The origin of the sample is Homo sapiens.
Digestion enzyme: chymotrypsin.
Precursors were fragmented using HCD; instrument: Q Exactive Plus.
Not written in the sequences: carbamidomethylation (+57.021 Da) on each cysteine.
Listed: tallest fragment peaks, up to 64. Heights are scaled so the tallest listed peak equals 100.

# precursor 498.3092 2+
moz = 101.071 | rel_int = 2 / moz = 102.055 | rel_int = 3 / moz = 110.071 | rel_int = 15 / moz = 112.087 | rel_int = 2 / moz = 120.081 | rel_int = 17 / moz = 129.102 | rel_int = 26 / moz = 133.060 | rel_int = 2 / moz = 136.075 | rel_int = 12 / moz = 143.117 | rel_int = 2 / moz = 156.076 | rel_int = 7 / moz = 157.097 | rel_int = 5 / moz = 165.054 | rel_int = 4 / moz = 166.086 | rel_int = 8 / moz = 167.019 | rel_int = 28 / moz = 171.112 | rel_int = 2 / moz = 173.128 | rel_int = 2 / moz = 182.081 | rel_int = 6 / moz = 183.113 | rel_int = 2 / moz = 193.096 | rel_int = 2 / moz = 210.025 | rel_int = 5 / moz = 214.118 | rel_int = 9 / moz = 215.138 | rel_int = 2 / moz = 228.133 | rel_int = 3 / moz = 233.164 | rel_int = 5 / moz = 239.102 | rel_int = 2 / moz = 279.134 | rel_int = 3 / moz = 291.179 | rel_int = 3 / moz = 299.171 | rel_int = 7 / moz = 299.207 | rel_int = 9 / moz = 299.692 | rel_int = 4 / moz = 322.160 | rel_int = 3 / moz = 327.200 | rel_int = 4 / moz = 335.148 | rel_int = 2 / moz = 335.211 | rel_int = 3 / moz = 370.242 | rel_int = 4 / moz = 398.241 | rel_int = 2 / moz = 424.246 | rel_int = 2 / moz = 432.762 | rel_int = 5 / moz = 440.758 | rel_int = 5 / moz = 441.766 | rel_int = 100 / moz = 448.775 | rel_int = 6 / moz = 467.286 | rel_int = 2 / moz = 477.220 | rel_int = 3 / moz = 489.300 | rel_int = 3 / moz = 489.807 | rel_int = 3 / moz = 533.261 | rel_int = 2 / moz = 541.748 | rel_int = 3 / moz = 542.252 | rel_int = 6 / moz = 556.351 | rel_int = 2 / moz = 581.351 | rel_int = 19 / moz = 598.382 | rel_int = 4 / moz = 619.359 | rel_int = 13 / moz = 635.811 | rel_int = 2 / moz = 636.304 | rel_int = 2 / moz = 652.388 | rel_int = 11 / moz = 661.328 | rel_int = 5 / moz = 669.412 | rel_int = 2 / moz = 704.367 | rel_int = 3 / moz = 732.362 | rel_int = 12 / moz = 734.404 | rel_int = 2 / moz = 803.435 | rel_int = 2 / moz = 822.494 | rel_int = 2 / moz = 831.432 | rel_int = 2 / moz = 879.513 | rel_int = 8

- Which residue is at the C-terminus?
  Leucine or isoleucine, written L/I.

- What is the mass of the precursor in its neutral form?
  Take the m/z, subtract 1.00728, multiply what remains by 2, and you get 994.604 Da.

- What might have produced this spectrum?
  {"VGGLAPGRRL": "confident"}

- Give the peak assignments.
  * 112.09 = imm R-NH3
* 129.10 = a(2)
* 157.10 = b(2)
* 214.12 = b(3)
* 228.13 = internal GGL
* 291.18 = y(5)-NH3^2
* 299.17 = internal GGLA
* 299.21 = a(4)
* 299.69 = y(5)^2
* 327.20 = b(4)
* 335.21 = y(6)^2
* 370.24 = a(5)
* 398.24 = b(5)
* 424.25 = b(9)-NH3^2
* 432.76 = b(9)^2
* 448.78 = y(9)^2
* 467.29 = internal PGRR
* 489.30 = precursor-H2O^2
* 581.35 = y(5)-NH3
* 598.38 = y(5)
* 652.39 = y(6)-NH3
* 669.41 = y(6)
* 822.49 = y(8)-NH3
* 879.51 = y(9)-NH3

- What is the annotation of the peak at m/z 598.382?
  The ion y(5) gives the peak at m/z 598.382; it corresponds to the last 5 residues (PGRRL), charge 1+.

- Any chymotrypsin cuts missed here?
  1, namely after L4.